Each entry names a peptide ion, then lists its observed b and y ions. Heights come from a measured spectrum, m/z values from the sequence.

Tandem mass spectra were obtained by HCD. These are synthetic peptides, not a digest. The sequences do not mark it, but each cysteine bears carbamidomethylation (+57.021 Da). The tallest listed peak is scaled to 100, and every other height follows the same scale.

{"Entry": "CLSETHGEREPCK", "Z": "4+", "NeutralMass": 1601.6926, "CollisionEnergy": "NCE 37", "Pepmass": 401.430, "data": [[1012.463, 11, "y8"], [875.404, 100, "y7"], [818.383, 9, "y6"], [689.340, 13, "y5"], [665.296, 10, "y11^2+"], [557.259, 36, "y9^2+"], [506.735, 74, "y8^2+"], [438.206, 49, "y7^2+"], [404.196, 41, "y3"], [345.174, 5, "y5^2+"], [338.159, 22, "y8^3+"], [307.143, 25, "y2"], [274.122, 8, "b2"], [147.113, 23, "y1"]]}

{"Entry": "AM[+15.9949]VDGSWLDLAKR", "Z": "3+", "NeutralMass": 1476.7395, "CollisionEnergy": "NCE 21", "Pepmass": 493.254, "data": [[1045.579, 1, "y9"], [991.419, 1, "b9"], [901.525, 1, "y7"], [876.392, 1, "b8"], [763.308, 1, "b7"], [715.446, 2, "y6"], [703.858, 4, "y12^2+"], [630.341, 100, "y11^2+"], [602.362, 5, "y5"], [580.807, 35, "y10^2+"], [577.229, 1, "b6"], [523.293, 11, "y9^2+"], [494.782, 1, "y8^2+"], [487.335, 2, "y4"], [451.266, 1, "y7^2+"], [433.175, 1, "b4"], [374.251, 1, "y3"], [358.227, 1, "y6^2+"], [318.148, 4, "b3"], [303.214, 1, "y2"], [301.685, 1, "y5^2+"], [244.171, 1, "y4^2+"], [219.080, 21, "b2"], [175.119, 1, "y1"]]}

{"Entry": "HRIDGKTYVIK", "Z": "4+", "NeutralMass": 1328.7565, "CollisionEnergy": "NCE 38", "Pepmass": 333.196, "data": [[707.395, 10, "b6"], [579.300, 16, "b5"], [522.278, 35, "b4"], [407.251, 4, "b3"], [404.725, 8, "b7^2+"], [359.265, 5, "y3"], [354.201, 14, "b6^2+"], [294.167, 27, "b2"], [290.154, 7, "b5^2+"], [270.152, 3, "b7^3+"], [261.668, 3, "y4^2+"], [261.643, 44, "b4^2+"], [260.197, 24, "y2"], [204.129, 3, "b3^2+"], [147.587, 18, "b2^2+"], [147.113, 100, "y1"]]}

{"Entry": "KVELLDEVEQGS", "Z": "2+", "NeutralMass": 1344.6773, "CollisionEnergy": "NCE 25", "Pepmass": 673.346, "data": [[1240.642, 2, "b11"], [1183.620, 29, "b10"], [1118.521, 1, "y10"], [1055.562, 87, "b9"], [989.479, 2, "y9"], [926.519, 100, "b8"], [876.395, 3, "y8"], [827.451, 53, "b7"], [763.310, 5, "y7"], [698.408, 26, "b6"], [648.284, 4, "y6"], [620.825, 19, "b11^2+"], [592.314, 6, "b10^2+"], [583.381, 50, "b5"], [528.285, 13, "b9^2+"], [519.241, 5, "y5"], [470.297, 19, "b4"], [463.763, 8, "b8^2+"], [420.173, 14, "y4"], [414.229, 6, "b7^2+"], [357.213, 13, "b3"], [291.130, 42, "y3"], [228.171, 6, "b2"], [163.071, 33, "y2"]]}

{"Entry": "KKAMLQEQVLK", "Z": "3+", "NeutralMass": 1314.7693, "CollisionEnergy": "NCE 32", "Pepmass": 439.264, "data": [[829.460, 5, "b7"], [744.425, 16, "y6"], [700.417, 6, "b6"], [616.366, 51, "y5"], [572.359, 12, "b5"], [487.324, 18, "y4"], [479.263, 16, "b8^2+"], [459.275, 15, "b4"], [415.234, 32, "b7^2+"], [359.265, 20, "y3"], [286.683, 10, "b5^2+"], [260.197, 47, "y2"], [257.197, 9, "b2"], [147.113, 98, "y1"], [129.102, 100, "b2^2+"]]}

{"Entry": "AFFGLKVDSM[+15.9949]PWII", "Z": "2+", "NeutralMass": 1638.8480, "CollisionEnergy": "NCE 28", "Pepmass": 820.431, "data": [[1395.677, 8, "b12"], [1112.544, 100, "b10"], [965.509, 13, "b9"], [878.477, 9, "b8"], [763.450, 10, "b7"], [754.884, 9, "b13^2+"], [698.342, 30, "b12^2+"], [605.302, 3, "b11^2+"], [556.776, 16, "b10^2+"], [536.287, 10, "b5"], [528.318, 17, "y4"], [423.203, 6, "b4"], [366.181, 3, "b3"], [245.186, 14, "y2"], [219.113, 20, "b2"]]}

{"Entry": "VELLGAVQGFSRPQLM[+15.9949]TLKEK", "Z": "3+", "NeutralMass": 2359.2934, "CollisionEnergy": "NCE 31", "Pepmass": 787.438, "data": [[1066.598, 31, "y19^2+"], [1010.056, 40, "y18^2+"], [979.032, 10, "b18^2+"], [953.514, 100, "y17^2+"], [925.004, 15, "y16^2+"], [889.485, 28, "y15^2+"], [839.951, 32, "y14^2+"], [775.922, 25, "y13^2+"], [747.411, 7, "y12^2+"], [404.250, 8, "y3"], [342.202, 59, "b3"], [229.118, 89, "b2"], [147.113, 12, "y1"]]}